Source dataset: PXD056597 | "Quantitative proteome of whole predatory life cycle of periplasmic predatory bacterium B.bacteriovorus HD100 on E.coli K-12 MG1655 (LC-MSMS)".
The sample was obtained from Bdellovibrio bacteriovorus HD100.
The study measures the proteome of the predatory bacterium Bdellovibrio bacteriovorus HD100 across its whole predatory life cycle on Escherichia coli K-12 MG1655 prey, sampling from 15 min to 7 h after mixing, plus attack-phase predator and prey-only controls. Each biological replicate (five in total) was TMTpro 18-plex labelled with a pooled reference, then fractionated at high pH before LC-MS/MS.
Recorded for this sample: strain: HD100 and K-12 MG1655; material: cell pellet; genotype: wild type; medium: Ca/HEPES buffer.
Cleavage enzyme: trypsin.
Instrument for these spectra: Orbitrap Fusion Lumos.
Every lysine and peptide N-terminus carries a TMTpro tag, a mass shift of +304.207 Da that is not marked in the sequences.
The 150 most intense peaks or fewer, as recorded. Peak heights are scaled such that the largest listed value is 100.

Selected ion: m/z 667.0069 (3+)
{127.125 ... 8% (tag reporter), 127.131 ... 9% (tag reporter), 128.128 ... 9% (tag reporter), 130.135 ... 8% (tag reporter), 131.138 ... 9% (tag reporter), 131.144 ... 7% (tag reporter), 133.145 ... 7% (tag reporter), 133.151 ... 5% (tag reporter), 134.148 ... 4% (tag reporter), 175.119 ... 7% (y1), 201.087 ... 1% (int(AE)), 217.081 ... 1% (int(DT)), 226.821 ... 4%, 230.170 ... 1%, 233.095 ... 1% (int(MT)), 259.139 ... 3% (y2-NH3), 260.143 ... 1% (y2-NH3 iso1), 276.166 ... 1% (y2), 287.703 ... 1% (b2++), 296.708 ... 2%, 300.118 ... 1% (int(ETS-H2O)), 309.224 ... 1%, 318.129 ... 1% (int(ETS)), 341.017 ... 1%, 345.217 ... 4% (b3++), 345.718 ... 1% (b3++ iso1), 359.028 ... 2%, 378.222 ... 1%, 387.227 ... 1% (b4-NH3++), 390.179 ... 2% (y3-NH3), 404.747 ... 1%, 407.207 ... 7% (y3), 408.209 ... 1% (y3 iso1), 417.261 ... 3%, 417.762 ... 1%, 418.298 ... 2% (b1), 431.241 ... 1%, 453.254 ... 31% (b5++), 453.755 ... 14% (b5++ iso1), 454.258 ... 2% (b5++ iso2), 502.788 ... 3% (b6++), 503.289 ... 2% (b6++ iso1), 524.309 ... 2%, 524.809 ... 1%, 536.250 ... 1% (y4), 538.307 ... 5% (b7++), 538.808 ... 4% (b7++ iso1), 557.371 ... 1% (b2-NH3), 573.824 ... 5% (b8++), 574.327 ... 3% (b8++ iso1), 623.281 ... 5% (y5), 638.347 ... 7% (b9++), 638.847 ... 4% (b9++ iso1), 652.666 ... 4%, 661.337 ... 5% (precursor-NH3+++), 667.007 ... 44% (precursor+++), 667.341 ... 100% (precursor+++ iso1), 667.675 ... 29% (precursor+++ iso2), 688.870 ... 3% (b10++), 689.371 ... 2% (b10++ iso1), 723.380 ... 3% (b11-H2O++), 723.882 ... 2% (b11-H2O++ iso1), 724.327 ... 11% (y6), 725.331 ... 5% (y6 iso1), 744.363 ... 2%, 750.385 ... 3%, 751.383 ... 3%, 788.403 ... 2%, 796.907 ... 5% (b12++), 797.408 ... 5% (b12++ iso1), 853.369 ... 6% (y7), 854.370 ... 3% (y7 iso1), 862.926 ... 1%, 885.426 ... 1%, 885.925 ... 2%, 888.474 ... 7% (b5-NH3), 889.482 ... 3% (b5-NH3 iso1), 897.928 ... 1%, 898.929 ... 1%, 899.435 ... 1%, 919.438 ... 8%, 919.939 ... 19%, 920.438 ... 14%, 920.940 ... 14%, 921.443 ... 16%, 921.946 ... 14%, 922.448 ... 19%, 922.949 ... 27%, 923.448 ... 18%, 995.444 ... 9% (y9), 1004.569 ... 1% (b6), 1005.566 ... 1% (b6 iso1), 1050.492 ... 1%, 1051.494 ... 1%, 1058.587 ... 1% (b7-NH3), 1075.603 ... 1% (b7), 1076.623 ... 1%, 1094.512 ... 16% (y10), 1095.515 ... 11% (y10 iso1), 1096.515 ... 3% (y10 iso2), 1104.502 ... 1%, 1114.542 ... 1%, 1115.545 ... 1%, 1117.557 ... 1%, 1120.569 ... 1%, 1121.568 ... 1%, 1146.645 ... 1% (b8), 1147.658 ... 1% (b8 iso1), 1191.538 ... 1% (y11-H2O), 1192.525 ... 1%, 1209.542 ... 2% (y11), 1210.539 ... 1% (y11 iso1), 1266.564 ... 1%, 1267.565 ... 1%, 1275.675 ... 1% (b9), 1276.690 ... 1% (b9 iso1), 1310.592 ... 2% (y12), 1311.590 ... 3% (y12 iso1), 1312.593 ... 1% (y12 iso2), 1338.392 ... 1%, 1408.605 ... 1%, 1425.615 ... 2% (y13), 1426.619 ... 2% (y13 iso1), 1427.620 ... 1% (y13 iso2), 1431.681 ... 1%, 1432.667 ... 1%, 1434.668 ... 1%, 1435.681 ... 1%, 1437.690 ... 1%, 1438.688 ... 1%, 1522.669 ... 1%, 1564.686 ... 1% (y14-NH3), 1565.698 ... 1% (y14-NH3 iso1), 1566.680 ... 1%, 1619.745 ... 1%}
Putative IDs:
* IRDTDVAAETSEMTR (0.99)
Mods: only the fixed ones
Intensity explained: 70%
Cleavages seen: 14 of 14
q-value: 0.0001
Residues the ladder does not order: none